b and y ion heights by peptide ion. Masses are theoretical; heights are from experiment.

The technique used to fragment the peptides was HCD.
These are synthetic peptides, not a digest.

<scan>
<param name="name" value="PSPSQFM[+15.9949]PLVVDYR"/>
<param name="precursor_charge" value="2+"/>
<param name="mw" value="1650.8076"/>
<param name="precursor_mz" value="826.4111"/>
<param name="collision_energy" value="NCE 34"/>
<mz_array>1370.677 1155.587 1008.518 861.483 777.885 764.430 651.346 552.278 453.209 338.182 185.092 175.119</mz_array>
<intensity_array>5 16 8 77 9 4 12 7 6 100 21 43</intensity_array>
<ion>"y11" "y9" "y8" "y7" "y13++" "y6" "y5" "y4" "y3" "y2" "b2" "y1"</ion>
</scan>

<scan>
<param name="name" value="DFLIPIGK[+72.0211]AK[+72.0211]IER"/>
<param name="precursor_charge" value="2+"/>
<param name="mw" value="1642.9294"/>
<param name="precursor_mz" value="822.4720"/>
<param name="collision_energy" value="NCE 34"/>
<mz_array>1381.841 1268.757 1155.673 1058.620 945.536 888.515 688.399 634.882 617.362 578.340 529.814 489.271 473.272 417.246 376.187 304.162 263.103 175.119</mz_array>
<intensity_array>1 4 100 5 17 2 4 1 2 9 1 1 1 2 27 1 54 8</intensity_array>
<ion>"y11" "y10" "y9" "y8" "y7" "y6" "y5" "y10++" "y4" "y9++" "y8++" "b4" "y7++" "y3" "b3" "y2" "b2" "y1"</ion>
</scan>

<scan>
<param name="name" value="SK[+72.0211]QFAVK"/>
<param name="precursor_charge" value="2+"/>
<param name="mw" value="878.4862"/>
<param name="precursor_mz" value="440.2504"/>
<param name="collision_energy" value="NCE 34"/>
<mz_array>792.461 634.320 592.345 563.282 464.287 416.214 396.734 317.218 288.155 246.181 147.113</mz_array>
<intensity_array>15 8 61 12 39 29 10 37 53 37 100</intensity_array>
<ion>"y6" "b5" "y5" "b4" "y4" "b3" "y6++" "y3" "b2" "y2" "y1"</ion>
</scan>

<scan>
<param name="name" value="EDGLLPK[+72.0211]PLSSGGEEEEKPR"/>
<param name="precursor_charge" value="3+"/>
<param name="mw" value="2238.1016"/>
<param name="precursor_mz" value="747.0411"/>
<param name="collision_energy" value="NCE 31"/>
<mz_array>1711.850 1414.681 1317.628 1204.544 1117.512 1030.480 998.023 984.476 973.458 916.437 912.971 856.429 825.435 807.902 707.844 659.318 658.352 625.319 605.322 602.776 559.260 528.266 515.744 415.182 413.221 400.267 302.098 272.172 265.158 245.077 175.119</mz_array>
<intensity_array>1 91 8 18 24 13 6 1 13 2 18 100 1 28 84 16 4 1 5 8 9 10 5 39 10 5 52 15 3 3 27</intensity_array>
<ion>"y15" "y13" "y12" "y11" "y10" "y9" "y18++" "b18++" "y8" "y7" "y16++" "y15++" "b7" "y14++" "y13++" "y12++" "y5" "b6" "b11++" "y11++" "y10++" "b5" "y9++" "b4" "b7++" "y3" "b3" "y2" "y4++" "b2" "y1"</ion>
</scan>

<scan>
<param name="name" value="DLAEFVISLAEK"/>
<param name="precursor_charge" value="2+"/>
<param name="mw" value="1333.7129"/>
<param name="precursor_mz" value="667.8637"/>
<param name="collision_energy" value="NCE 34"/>
<mz_array>1106.609 1035.572 906.529 759.461 660.393 576.266 547.309 460.277 429.198 380.234 347.193 300.155 276.155 229.118 147.113</mz_array>
<intensity_array>34 30 54 42 48 4 49 19 8 4 22 38 7 100 13</intensity_array>
<ion>"y10" "y9" "y8" "y7" "y6" "b5" "y5" "y4" "b4" "y7++" "y3" "b3" "y2" "b2" "y1"</ion>
</scan>

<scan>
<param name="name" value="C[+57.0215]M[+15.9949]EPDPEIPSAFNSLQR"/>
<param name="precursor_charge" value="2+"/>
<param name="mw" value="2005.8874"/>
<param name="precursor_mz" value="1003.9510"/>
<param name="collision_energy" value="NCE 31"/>
<mz_array>1699.829 1570.786 1473.733 1358.706 1132.611 1019.527 923.936 922.474 850.418 785.897 764.405 679.857 617.337 503.294 303.178 175.119</mz_array>
<intensity_array>2 18 2 45 8 100 2 3 4 1 6 2 14 3 4 15</intensity_array>
<ion>"y15" "y14" "y13" "y12" "y10" "y9" "y16++" "y8" "y15++" "y14++" "y6" "y12++" "y5" "y4" "y2" "y1"</ion>
</scan>

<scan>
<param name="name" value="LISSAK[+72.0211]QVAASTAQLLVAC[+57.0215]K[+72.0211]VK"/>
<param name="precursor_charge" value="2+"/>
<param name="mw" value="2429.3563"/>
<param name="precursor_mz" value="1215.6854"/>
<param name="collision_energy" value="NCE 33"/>
<mz_array>899.520 800.451 672.393 472.277 446.297 314.207 246.181 227.175 147.113</mz_array>
<intensity_array>35 61 34 36 100 71 43 73 44</intensity_array>
<ion>"b8" "b7" "b6" "b5" "y3" "b3" "y2" "b2" "y1"</ion>
</scan>

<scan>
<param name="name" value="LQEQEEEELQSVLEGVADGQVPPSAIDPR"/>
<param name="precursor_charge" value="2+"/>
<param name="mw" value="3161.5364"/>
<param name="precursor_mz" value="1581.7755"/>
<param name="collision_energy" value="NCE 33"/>
<mz_array>1128.505 852.457 272.172 175.119</mz_array>
<intensity_array>10 48 100 6</intensity_array>
<ion>"b9" "y8" "y2" "y1"</ion>
</scan>

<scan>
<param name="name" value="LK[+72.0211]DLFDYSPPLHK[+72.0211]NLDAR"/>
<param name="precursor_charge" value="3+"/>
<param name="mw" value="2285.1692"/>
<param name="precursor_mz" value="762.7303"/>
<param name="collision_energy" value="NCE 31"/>
<mz_array>1498.758 1482.770 1319.707 1232.675 1135.622 1087.050 1054.509 1038.569 986.992 967.477 929.478 925.485 906.962 872.936 804.414 799.402 788.426 741.889 681.353 660.357 616.841 588.310 568.315 542.318 519.788 474.267 463.246 429.234 361.183 314.207 246.156 181.095 175.119</mz_array>
<intensity_array>2 3 10 49 29 3 4 2 20 2 13 15 1 53 6 16 12 12 2 30 100 27 10 8 3 5 2 63 2 42 72 6 30</intensity_array>
<ion>"b12" "y12" "y11" "y10" "y9" "y17++" "b8" "y8" "y16++" "b7" "y15++" "y7" "b14++" "y14++" "b6" "y13++" "y6" "y12++" "b11++" "y11++" "y10++" "y5" "y9++" "b4" "y8++" "y4" "y7++" "b3" "y3" "b2" "y2" "y3++" "y1"</ion>
</scan>